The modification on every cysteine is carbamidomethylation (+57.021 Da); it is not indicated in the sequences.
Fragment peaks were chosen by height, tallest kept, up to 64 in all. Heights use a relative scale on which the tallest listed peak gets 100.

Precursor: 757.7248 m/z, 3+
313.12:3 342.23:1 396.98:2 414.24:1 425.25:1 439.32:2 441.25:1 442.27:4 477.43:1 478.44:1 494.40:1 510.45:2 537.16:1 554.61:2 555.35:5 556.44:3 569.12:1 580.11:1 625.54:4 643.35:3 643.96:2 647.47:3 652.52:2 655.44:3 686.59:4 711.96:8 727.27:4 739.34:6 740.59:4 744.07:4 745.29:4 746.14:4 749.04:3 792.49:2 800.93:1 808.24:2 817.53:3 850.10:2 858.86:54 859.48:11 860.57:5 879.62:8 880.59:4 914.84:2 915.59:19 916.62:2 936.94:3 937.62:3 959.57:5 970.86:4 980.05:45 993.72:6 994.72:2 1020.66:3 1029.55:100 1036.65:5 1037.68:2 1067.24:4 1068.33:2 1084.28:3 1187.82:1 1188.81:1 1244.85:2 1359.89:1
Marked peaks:
y9^2+ 510.45
y15^2+ 858.86
y16^2+ 915.59
y18^2+ 1029.55
b4 442.27
b5 555.35
b6 652.52
b8 879.62
y17^2+ or b17^2+ 980.05
b8 isotope 880.59
Leading candidate: NVVEIPLNDEEQSK(+8)FAHSAK(+8) (confidence 0.90)
Calculated mass: 2270.1514 Da
Precursor mass error: +0.5 ppm
Cleavages seen: 6 of 19
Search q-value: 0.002
Source protein: L-lactate dehydrogenase 1 (ldh1, A6QDL6)
Protein's organism: Staphylococcus aureus
Measured neutral mass: 2270.153 Da

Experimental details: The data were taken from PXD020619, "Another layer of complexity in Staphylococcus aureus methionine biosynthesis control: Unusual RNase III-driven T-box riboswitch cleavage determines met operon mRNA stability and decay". The sample was taken from Staphylococcus aureus subsp. aureus str. Newman. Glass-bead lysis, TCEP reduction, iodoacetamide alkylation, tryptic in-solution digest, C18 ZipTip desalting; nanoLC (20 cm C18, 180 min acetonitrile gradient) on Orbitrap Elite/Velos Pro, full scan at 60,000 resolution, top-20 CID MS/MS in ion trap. Sample conditions: strain: Newman; material: cells; medium: chemically defined medium without methionine; treatment: methionine addition after methionine deprivation; dose: 10 mM methionine. The protein sample was treated with trypsin for digestion. Fragment masses are of low resolution, good to about 0.5 m/z.